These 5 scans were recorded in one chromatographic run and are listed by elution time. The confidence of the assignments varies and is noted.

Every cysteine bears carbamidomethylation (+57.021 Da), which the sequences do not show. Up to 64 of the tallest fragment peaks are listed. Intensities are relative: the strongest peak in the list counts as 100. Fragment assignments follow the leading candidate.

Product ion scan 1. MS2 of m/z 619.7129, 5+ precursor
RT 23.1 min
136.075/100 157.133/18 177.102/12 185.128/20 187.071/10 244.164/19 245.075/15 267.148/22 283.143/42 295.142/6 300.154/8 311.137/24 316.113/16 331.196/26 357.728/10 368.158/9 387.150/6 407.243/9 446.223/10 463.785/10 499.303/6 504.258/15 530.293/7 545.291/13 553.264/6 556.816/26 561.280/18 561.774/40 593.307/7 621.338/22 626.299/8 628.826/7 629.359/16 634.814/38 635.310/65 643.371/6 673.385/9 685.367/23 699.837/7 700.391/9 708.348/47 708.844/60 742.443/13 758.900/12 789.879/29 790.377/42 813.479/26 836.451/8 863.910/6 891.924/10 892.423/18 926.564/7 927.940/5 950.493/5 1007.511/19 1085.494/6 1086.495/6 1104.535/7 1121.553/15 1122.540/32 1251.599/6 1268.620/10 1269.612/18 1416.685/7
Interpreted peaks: none made
Interpretation: not identified

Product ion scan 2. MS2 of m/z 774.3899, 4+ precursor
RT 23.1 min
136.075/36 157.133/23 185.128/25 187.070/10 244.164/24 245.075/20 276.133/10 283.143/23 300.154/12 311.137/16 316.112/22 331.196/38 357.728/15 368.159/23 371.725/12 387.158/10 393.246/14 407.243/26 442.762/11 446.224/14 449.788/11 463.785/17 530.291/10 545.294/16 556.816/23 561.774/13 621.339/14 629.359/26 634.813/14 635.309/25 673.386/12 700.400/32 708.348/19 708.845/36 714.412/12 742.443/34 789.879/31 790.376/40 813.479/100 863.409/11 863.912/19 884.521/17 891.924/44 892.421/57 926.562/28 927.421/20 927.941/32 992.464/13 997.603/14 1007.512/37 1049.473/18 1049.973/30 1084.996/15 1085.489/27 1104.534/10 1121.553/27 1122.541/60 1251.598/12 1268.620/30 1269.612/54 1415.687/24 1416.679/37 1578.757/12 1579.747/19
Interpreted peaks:
- y10, 1269.612
- y10++, 635.309
- y11 +F, 1416.679
- y11++, 708.845
- y18++, 1122.541
- y10-H2O, 1251.598
Interpretation: ELHGQSPVVTPCNKQFLSQFEM(ox)QSRK at M+3
How sure: less likely

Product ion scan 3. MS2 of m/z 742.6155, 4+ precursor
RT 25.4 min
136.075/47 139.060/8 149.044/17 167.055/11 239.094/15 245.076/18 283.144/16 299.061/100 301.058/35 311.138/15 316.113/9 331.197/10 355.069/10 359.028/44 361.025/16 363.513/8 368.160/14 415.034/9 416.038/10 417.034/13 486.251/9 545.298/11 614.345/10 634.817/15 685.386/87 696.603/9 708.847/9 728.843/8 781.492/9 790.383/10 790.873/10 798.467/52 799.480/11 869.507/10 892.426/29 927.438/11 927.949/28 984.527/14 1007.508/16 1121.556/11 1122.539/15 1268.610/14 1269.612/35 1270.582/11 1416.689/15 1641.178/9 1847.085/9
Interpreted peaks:
- y3 +SPK, 331.197
- y5 +VD, 545.298
- y9, 1007.508
- y10 +N(deam), 1122.539
- y11 +F, 1269.612
- y12 +F, 1416.689
- y12++, 708.847
- y13++ +Y, 790.383
- y15++ +GF, 892.426
- y16++ +A, 927.949
- b6, 614.345
- b7 +A, 685.386
- b8 +L, 798.467
- b9 +A, 869.507
- b10 +D, 984.527
- int. DE, 245.076
- int. FY-CO, 283.144
- int. FY, 311.138
- int. ADE, 316.113
- int. GFY, 368.160
- immonium Y, 136.075
Interpretation: KSADVLALADEAGFYFFN(deam)GNYKVDSPK
How sure: highly likely
Explained intensity: 52%
Species: Mus musculus
Order taken from the database: K1-L6, G13-F14, G19-K22, V23-D24, S25-K27

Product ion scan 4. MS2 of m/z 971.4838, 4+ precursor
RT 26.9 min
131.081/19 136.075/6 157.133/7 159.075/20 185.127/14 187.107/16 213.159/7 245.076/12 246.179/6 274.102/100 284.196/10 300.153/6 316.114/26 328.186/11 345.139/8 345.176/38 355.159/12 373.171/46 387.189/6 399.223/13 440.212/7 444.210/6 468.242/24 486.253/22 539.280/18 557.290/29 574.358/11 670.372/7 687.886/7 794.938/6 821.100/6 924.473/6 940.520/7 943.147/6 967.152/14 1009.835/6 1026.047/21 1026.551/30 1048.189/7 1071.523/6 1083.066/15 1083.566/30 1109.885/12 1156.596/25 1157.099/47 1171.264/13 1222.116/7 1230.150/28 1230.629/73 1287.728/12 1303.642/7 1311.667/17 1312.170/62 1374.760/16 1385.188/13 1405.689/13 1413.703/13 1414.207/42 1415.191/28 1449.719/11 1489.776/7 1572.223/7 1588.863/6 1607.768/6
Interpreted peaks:
- y2 +VK, 246.179
- y6, 574.358
- y12, 1287.728
- y13 +S, 1374.760
- y13++, 687.886
- y14 +D, 1489.776
- y15 +V, 1588.863
- y15++, 794.938
- y17++ +YK, 940.520
- y19++ +GN, 1026.047
- y20++ +N, 1083.066
- y21++ +F, 1156.596
- y22++ +F, 1230.150
- y23++ +Y, 1311.667
- y24++ +F, 1385.188
- y25++ +G, 1413.703
- y29+++, 1071.523
- b2 +SA, 159.075
- b3 +D, 274.102
- b4 +V, 373.171
- b5 +L, 486.253
- b6 +A, 557.290
- b7 +L, 670.372
- b4-H2O, 355.159
- b5-H2O, 468.242
- b6-H2O, 539.280
- a2, 131.081
- a4, 345.176
- int. LA-CO, 157.133
- int. LA, 185.127
- int. VL, 213.159
- int. DE, 245.076
- int. VLA, 284.196
- int. LAD, 300.153
- int. ADE, 316.114
- int. DVL, 328.186
- int. ADVL, 399.223
- immonium Y, 136.075
- y19++ 13C, 1026.551
- y20++ 13C, 1083.566
- y21++ 13C, 1157.099
- y23++ 13C, 1312.170
- y25++ 13C, 1414.207
Interpretation: SADVLALADEAGFYFFNGNYKVDSPKNFNIAGTVVK at M+1
How sure: about even
Could also be: SADVLALADEAGFYFFN(deam)GNYKVDSPKNFNIAGTVVK (about even)
The 1 Da shift has two readings: isotope or deamidation.
Species: Mus musculus

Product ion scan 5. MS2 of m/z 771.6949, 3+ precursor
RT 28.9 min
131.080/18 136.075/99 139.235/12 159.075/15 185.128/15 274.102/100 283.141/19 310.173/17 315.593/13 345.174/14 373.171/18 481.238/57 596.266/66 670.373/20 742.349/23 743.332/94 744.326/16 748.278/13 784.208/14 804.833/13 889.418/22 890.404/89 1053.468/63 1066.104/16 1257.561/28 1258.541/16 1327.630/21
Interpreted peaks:
- y2 +YK, 310.173
- y4 +GN, 481.238
- y5 +N(deam), 596.266
- y6 +F, 743.332
- y7 +F, 890.404
- y8 +Y, 1053.468
- y10 +GF, 1257.561
- b2 +SA, 159.075
- b3 +D, 274.102
- b4 +V, 373.171
- b7 +LAL, 670.373
- a2, 131.080
- a4, 345.174
- int. LA, 185.128
- immonium Y, 136.075
Interpretation: SADVLALADEAGFYFFN(deam)GNYK
How sure: almost certain
Explained intensity: 78%
Species: Mus musculus
Order taken from the database: S1-A2, L5-L7, A8-A11, G12-F13, G18-N19, Y20-K21

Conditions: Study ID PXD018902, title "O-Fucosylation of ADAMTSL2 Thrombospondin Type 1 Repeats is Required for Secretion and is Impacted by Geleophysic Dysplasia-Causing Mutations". The sample analysed here came from Mus musculus. Sample conditions: strain: HEK293T (expression host); material: purified recombinant ADAMTSL2-Myc-6xHis protein. For digestion, trypsin was used. Instrument: Q Exactive (fragmentation by HCD).